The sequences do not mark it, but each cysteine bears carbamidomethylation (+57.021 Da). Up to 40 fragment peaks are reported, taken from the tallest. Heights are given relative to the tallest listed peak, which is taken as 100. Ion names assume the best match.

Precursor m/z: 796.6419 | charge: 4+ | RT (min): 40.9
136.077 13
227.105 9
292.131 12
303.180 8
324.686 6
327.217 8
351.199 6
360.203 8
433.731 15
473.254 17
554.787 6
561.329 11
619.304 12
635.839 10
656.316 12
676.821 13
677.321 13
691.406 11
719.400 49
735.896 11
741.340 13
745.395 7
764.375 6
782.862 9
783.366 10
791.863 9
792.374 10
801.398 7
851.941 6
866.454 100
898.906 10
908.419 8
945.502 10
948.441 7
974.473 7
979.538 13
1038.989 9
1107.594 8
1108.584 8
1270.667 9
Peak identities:
136.077: immonium Y
227.105: int. PE
292.131: int. YQ
303.180: y2
324.686: b6 2+
327.217: b3
351.199: b7-H2O 2+
360.203: b7 2+
433.731: y7 2+
473.254: b9 2+
554.787: b10 2+
561.329: b5
619.304: b11 2+
635.839: y10 2+
656.316: y5
676.821: b12 2+
677.321: b12 2+ isotope
691.406: a7
719.400: b7
735.896: y12 2+
741.340: b13 2+
782.862: b14-H2O 2+
783.366: b14-NH3 2+
791.863: b14 2+
792.374: p-NH3 4+
851.941: y14 2+
866.454: y7
898.906: b16-H2O 2+
945.502: b9
948.441: b17-H2O 2+
979.538: y8
1038.989: b18 2+
1107.594: y9
1270.667: y10
Match: AVRPHSAPEYEDETMTVYQIPIHSEQR (99%)
Modified residues: none
Intensity explained: 92%
Source protein: Zinc phosphodiesterase ELAC protein 2 (ELAC2, Q9BQ52)
Location: 164-190
Protein's organism: Homo sapiens
Neutral mass: 3182.538 Da

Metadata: Sample from Homo sapiens. Tandem mass spectra were obtained by HCD.